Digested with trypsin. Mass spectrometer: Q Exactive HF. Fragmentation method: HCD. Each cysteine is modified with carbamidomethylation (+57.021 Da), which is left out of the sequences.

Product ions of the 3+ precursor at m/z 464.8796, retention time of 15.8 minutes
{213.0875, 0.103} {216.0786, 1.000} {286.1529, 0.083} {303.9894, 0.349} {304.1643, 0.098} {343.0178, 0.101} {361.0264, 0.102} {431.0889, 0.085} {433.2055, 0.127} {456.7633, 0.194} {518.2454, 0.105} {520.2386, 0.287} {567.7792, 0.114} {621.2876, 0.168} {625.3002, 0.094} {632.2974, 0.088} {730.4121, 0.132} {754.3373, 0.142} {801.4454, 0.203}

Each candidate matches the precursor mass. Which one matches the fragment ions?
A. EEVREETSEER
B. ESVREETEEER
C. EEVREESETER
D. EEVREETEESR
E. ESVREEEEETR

A, namely EEVREETSEER.

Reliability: near certain
Matched peaks: y2 at 304.1643 | y3 at 433.2055 | y4 at 520.2386 | y5 at 621.2876 | y8^2+ at 518.2454 | y9^2+ at 567.7792 | y10^2+ at 632.2974 | y2-H2O at 286.1529 | b5-H2O at 625.3002 | b6-H2O at 754.3373